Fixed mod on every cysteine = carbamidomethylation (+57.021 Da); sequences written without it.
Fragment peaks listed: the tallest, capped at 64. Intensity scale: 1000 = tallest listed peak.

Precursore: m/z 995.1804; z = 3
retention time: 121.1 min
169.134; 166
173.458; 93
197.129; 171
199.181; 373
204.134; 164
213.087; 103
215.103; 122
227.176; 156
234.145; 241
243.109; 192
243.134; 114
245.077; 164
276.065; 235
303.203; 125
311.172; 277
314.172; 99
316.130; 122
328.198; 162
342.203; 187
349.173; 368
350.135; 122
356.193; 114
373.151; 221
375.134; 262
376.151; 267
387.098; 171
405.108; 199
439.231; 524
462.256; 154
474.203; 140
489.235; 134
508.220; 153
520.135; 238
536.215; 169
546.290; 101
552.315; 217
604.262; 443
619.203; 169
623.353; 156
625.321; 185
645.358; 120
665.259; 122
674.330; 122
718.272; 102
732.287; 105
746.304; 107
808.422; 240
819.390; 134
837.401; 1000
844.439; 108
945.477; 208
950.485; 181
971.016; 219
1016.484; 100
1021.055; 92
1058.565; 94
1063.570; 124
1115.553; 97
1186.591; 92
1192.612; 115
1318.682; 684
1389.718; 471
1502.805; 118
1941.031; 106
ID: LLDECDVVVPVNQIAPYLHYVNEVGK
ID confidence: very strong, 99%
Alternatives: none in contention
PTMs: only the fixed ones
Formula: C135H211N33O41S
Explained intensity: 47%
Bond coverage: 14 of 25
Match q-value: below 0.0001
Source protein: Putative glycolate oxidase, subunit GlcD (glcD, D5REL4)
Protein positions: 349-374
Organism: Fusobacterium nucleatum
Measured neutral mass: 2982.519 Da
Fragment assignments:
169.134; 166 (?)
173.458; 93 (?)
197.129; 171 (?)
199.181; 373 (a2)
204.134; 164 (y2)
213.087; 103 (?)
215.103; 122 (?)
227.176; 156 (b2)
234.145; 241 (?)
243.109; 192 (?)
243.134; 114 (?)
245.077; 164 (?)
276.065; 235 (?)
303.203; 125 (y3)
311.172; 277 (internal-PVN)
314.172; 99 (internal-DVV)
316.130; 122 (?)
328.198; 162 (?)
342.203; 187 (b3)
349.173; 368 (?)
350.135; 122 (?)
356.193; 114 (internal-NQI)
373.151; 221 (?)
375.134; 262 (internal-CDV)
376.151; 267 (?)
387.098; 171 (internal-DEC-H2O)
405.108; 199 (internal-DEC)
439.231; 524 (internal-PVNQ)
462.256; 154 (?)
474.203; 140 (internal-CDVV)
489.235; 134 (?)
508.220; 153 (?)
520.135; 238 (internal-DECD)
536.215; 169 (?)
546.290; 101 (y5)
552.315; 217 (internal-PVNQI)
604.262; 443 (?)
619.203; 169 (?)
623.353; 156 (internal-PVNQIA)
625.321; 185 (?)
645.358; 120 (y6)
665.259; 122 (?)
674.330; 122 (internal-PYLHY)
718.272; 102 (?)
732.287; 105 (?)
746.304; 107 (b6)
808.422; 240 (y7)
819.390; 134 (?)
837.401; 1000 (?)
844.439; 108 (?)
945.477; 208 (y8)
950.485; 181 (?)
971.016; 219 (y17++)
1016.484; 100 (?)
1021.055; 92 (?)
1058.565; 94 (y9)
1063.570; 124 (?)
1115.553; 97 (?)
1186.591; 92 (?)
1192.612; 115 (?)
1318.682; 684 (y11)
1389.718; 471 (y12)
1502.805; 118 (y13)
1941.031; 106 (y17)

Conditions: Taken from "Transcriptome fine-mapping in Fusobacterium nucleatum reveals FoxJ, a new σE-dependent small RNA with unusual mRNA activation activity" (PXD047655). The origin of the sample is Fusobacterium nucleatum subsp. nucleatum ATCC 23726. Conditions of this sample: strain: ATCC 23726; material: cells; genome: NZ_CP028109.1. The protein sample was treated with trypsin for digestion. The instrument was Orbitrap Fusion, and the fragmentation method was HCD.